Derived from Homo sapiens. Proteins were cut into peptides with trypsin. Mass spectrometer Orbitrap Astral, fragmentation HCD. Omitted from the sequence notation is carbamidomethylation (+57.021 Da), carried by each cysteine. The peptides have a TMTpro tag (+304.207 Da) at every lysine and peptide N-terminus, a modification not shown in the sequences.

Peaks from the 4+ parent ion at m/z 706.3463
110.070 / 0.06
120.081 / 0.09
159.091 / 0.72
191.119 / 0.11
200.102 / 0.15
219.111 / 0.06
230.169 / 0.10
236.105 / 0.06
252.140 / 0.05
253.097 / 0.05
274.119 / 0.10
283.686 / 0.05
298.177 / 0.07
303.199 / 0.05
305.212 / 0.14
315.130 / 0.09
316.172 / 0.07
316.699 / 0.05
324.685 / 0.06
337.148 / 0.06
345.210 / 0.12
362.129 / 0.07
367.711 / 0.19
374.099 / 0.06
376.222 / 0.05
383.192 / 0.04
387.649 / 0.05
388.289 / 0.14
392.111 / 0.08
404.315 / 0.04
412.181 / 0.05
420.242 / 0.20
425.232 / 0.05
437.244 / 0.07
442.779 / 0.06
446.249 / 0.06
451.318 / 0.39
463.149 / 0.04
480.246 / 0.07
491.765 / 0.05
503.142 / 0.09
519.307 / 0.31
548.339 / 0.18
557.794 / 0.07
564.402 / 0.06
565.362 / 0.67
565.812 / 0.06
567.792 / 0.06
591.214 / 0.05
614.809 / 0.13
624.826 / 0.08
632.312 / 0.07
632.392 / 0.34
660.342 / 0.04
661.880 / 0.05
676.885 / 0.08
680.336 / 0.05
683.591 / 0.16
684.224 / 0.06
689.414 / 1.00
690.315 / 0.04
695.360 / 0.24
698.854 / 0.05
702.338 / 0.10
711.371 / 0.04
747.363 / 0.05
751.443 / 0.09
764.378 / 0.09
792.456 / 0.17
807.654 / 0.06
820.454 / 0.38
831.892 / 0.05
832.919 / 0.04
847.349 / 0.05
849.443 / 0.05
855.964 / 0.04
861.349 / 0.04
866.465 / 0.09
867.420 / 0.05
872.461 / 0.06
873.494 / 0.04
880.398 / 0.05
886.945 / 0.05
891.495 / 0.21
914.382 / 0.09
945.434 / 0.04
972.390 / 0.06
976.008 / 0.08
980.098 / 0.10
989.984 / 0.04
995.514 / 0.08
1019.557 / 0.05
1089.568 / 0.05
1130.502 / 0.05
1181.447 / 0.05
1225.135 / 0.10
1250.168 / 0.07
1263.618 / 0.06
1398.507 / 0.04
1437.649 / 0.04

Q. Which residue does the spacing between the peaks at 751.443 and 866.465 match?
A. The spacing comes out at 115.022. That corresponds to aspartate (D), residue mass 115.027.

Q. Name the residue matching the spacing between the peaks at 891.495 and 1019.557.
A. gap=128.062; residue=glutamine (Q); residue mass=128.059

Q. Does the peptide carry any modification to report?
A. Yes, modified as follows: oxidation on M10.

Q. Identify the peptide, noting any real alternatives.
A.
1. DVLGMAQDEM(+15.99)AQAFEDWNK - 99%

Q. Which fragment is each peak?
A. [(120.081, "imm F"), (159.091, "imm W"), (191.119, "int AF-CO"), (200.102, "int AQ"), (219.111, "int AF"), (305.212, "whole tag"), (315.130, "int AQD"), (367.711, "y(3)-NH3^2"), (374.099, "int DEM(+15.99)-H2O"), (376.222, "y(3)^2"), (392.111, "int DEM(+15.99)"), (420.242, "b(1)"), (425.232, "y(4)-NH3^2"), (451.318, "y(1)"), (463.149, "int DEM(+15.99)A"), (519.307, "b(2)"), (548.339, "y(2)-NH3"), (565.362, "y(2)"), (632.392, "b(3)"), (689.414, "b(4)"), (751.443, "y(3)"), (792.456, "a(5)"), (820.454, "b(5)"), (849.443, "y(4)-NH3"), (866.465, "y(4)"), (873.494, "b(6)-H2O"), (891.495, "b(6)"), (995.514, "y(5)"), (1019.557, "b(7)"), (1263.618, "b(9)")]

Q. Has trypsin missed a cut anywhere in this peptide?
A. No missed sites.